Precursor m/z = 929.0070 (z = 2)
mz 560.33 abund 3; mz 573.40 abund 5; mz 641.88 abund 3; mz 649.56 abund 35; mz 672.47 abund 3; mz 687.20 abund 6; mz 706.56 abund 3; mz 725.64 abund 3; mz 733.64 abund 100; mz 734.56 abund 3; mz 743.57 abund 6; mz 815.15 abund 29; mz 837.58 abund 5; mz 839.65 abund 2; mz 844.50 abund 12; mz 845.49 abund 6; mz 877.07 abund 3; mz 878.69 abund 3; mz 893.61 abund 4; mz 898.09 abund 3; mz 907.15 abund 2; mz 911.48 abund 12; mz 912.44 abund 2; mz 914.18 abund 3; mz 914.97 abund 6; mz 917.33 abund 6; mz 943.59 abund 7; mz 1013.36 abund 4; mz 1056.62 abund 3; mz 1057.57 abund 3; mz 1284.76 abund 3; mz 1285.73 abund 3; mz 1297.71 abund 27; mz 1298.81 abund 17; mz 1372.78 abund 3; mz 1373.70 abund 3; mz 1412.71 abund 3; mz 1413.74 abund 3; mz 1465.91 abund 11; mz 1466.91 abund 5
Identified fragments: 573.40 = y(5), 672.47 = y(6) +V, 743.57 = y(7) +A, 844.50 = y(8) +T, 943.59 = y(9) +V, 1056.62 = y(10) +L, 1297.71 = y(13) +PGS, 649.56 = y(13)^2, 1465.91 = y(15) +PA, 733.64 = y(15)^2, 815.15 = y(16)^2 +Y, 560.33 = b(5), 1284.76 = b(13), 1412.71 = b(14) +Q, 845.49 = y(8) 13C, 1298.81 = y(13) 13C, 1413.74 = b(14) 13C, 1466.91 = y(15) 13C
Sequences that fit:
  DLYPAPGSLVTAVQLQGK	0.99
Modified residues: none
Formula: C84H137N21O26
Monoisotopic mass: 1856.0044 Da
Precursor mass error: -2.6 ppm
Matched intensity: 77%
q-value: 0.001
Measured neutral mass: 1855.999 Da
Order taken from the database: D1-L2, P4-A5, P6-S8, L15-K18

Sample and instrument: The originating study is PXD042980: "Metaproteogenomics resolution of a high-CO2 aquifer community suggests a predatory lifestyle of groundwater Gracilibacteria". Sample details: organism: groundwater microbial community; material: filtered groundwater biomass; setting: high-CO2 cold-water geyser groundwater; extract: SDS protein extract, in-gel tryptic digest. Peptides were produced with trypsin as the protease. Fragmentation was carried out by CID, with LTQ Orbitrap Elite as the instrument. Low-resolution MS/MS; allow 0.5 m/z on fragment masses.